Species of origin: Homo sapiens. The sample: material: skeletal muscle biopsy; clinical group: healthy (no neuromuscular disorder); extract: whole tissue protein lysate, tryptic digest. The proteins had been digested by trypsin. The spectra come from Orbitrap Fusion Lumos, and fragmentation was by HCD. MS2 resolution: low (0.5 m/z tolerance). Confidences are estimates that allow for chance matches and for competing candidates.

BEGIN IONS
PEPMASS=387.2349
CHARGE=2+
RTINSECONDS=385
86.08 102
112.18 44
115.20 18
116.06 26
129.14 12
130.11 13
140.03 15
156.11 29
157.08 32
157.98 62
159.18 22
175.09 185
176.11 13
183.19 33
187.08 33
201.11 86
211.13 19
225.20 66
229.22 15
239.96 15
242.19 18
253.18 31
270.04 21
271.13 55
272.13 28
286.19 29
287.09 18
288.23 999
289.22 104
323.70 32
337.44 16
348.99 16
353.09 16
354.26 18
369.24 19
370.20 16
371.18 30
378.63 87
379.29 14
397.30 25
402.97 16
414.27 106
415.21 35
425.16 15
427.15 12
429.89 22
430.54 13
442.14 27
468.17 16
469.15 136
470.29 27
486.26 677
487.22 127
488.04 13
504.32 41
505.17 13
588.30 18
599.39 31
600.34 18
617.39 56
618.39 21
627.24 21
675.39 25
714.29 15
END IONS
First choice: ASKKPSR
Estimated confidence: very weak
Close rivals: GGTAKALR (very weak)
Precursor neutral mass: 772.455 Da
Marked peaks (top candidate): y1 at 175.09, b6 at 599.39, y1-H2O at 157.08, y1-NH3 at 157.98, y4-H2O at 469.15, b3-NH3 at 270.04, b4-H2O at 397.30